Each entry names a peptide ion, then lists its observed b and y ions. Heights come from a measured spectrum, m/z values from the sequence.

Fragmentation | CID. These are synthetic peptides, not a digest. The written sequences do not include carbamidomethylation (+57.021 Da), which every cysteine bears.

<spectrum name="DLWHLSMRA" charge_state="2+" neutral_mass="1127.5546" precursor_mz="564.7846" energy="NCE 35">
<mz>229.118 246.156 289.160 333.174 357.689 377.197 415.198 442.210 450.729 464.229 507.271 520.261 552.257 577.313 665.341 714.372 752.373 883.413 900.451 1013.535 1039.514</mz>
<I>9.3 3.7 3.8 1.0 56.6 10.3 7.3 18.7 89.2 78.1 62.3 100.0 30.7 69.2 32.6 79.1 6.7 3.3 16.1 0.1 3.0</I>
<annotation>"b2" "y2" "y5^2" "b5^2" "y6^2" "y3" "b3" "b7^2" "y7^2" "y4" "y8^2" "b8^2" "b4" "y5" "b5" "y6" "b6" "b7" "y7" "y8" "b8"</annotation>
</spectrum>

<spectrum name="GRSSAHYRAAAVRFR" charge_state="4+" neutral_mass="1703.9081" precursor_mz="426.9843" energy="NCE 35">
<mz>151.085 160.101 161.597 175.119 194.601 199.435 214.130 216.803 230.119 239.648 240.482 264.161 298.649 301.162 316.195 322.187 329.502 353.181 360.219 370.549 376.860 380.180 388.194 395.738 409.883 439.914 458.231 459.231 473.788 478.288 493.749 497.936 529.268 549.969 555.320 564.786 577.357 596.290 614.321 623.849 648.394 659.368 692.371 719.431 746.400 759.353 790.468 915.454 1057.529</mz>
<I>0.1 0.1 0.2 7.1 0.2 0.5 2.7 0.4 0.4 1.0 1.4 0.2 17.1 1.3 2.1 8.4 1.4 5.8 4.0 13.2 4.0 3.8 7.3 21.0 1.8 9.3 4.4 17.6 1.8 3.0 5.4 100.0 7.9 4.4 2.9 20.0 1.1 8.5 7.3 2.1 0.9 1.6 0.3 0.7 1.4 0.6 0.6 0.1 0.1</I>
<annotation>"b3^2" "y3^3" "y2^2" "y1" "b4^2" "b6^3" "b2" "y5^3" "b5^2" "y3^2" "y6^3" "y7^3" "b6^2" "b3" "y8^3" "y2" "b9^3" "b10^3" "y6^2" "y9^3" "b11^3" "b7^2" "b4" "y7^2" "b12^3" "y11^3" "b8^2" "b5" "y8^2" "y3" "b9^2" "y13^3" "b10^2" "y14^3" "y9^2" "b11^2" "y4" "b6" "b12^2" "y10^2" "y5" "y11^2" "b13^2" "y6" "y13^2" "b7" "y7" "b8" "b10"</annotation>
</spectrum>

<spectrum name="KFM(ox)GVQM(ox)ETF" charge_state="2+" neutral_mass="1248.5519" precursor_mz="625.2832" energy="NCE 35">
<mz>267.134 276.171 354.181 396.177 423.206 427.699 480.228 492.220 542.744 543.212 579.296 671.271 707.354 770.339 827.360 854.390 974.396 983.432 1084.480 1121.464</mz>
<I>9.9 2.2 0.1 1.9 7.5 0.3 1.0 3.6 100.0 100.0 36.4 22.7 15.5 0.7 6.2 7.5 2.9 20.6 8.9 0.1</I>
<annotation>"y2" "b2" "b6^2" "y3" "b3" "b7^2" "b4" "b8^2" "b9^2" "y4" "b5" "y5" "b6" "y6" "y7" "b7" "y8" "b8" "b9" "y9"</annotation>
</spectrum>

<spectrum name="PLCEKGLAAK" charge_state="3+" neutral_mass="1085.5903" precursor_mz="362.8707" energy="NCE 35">
<mz>145.097 147.113 211.144 218.150 230.150 289.187 294.197 314.660 343.171 358.719 371.175 402.271 435.231 438.734 459.293 470.750 495.276 500.217 587.388 628.312 685.334 716.430 798.418 876.461</mz>
<I>0.5 13.7 17.1 4.2 1.7 20.1 7.6 4.8 10.4 0.6 5.4 8.0 13.5 99.4 50.1 16.0 100.0 20.9 2.8 8.1 1.4 2.5 0.6 0.3</I>
<annotation>"y3^2" "y1" "b2" "y2" "y5^2" "y3" "y6^2" "b5^2" "b6^2" "y7^2" "b3" "y4" "b8^2" "y8^2" "y5" "b9^2" "y9^2" "b4" "y6" "b5" "b6" "y7" "b7" "y8"</annotation>
</spectrum>

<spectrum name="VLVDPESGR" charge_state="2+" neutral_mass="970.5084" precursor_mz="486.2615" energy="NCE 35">
<mz>175.119 213.160 232.140 273.138 312.228 319.172 330.651 380.185 427.255 436.727 448.215 524.308 545.268 653.350 660.295 740.383 759.363 797.404 872.447</mz>
<I>0.2 42.7 0.5 5.6 11.7 1.3 0.3 5.2 23.2 4.9 0.8 0.5 38.0 0.9 46.3 0.4 100.0 0.3 2.1</I>
<annotation>"y1" "b2" "y2" "y5^2" "b3" "y3" "y6^2" "y7^2" "b4" "y8^2" "y4" "b5" "y5" "b6" "y6" "b7" "y7" "b8" "y8"</annotation>
</spectrum>